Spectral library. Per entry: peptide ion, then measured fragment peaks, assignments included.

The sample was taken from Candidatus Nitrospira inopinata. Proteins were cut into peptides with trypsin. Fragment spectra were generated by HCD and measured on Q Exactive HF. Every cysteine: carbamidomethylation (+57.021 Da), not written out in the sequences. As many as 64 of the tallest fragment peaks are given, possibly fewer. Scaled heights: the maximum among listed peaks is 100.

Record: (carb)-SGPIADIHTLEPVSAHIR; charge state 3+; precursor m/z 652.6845
155.082 | 17 GP internal
157.097 | 5
169.134 | 13 PV-CO internal
170.056 | 7 b2-H2O
173.129 | 17
175.119 | 16 y1
183.150 | 41 PI-CO internal
197.129 | 5 PV internal
201.124 | 10
211.144 | 9 PI internal
214.717 | 5
239.114 | 6 HT internal
240.171 | 14
242.114 | 12
251.151 | 10 IH internal
268.094 | 7
268.166 | 5 GPI internal
285.120 | 7 b3
292.170 | 5 y5++
327.203 | 10
352.199 | 6 IHT internal
353.182 | 5
365.699 | 6
370.209 | 5 a4
374.704 | 10
390.230 | 25 y7++
397.209 | 11 PIAD internal
398.205 | 6 b4
409.219 | 5 SAHI internal
425.263 | 8 y3
437.215 | 9 ADIH internal
445.746 | 6 y8-H2O++
481.242 | 7 HTLE internal
495.767 | 10
496.303 | 9 y4
520.252 | 5
538.263 | 10
544.295 | 5
583.332 | 50 y5
590.330 | 6 y16+++
594.326 | 5
621.344 | 16 y11-H2O++
630.347 | 17 y11++
633.337 | 6
677.885 | 10 y12-H2O++
682.401 | 13 y6
686.889 | 8 y12++
709.354 | 7
735.399 | 5 y13-H2O++
744.403 | 9 y13++
770.917 | 16 y14-H2O++
779.454 | 100 y7
779.922 | 25 y14++
780.389 | 6
827.458 | 6 y15-H2O++
836.472 | 11
884.989 | 5 y16++
908.497 | 34 y8
913.501 | 6 y17++
1021.581 | 27 y9
1047.550 | 6
1104.614 | 5 y10-H2O
1122.629 | 35 y10
1259.689 | 10 y11
Chance of being right: 0.90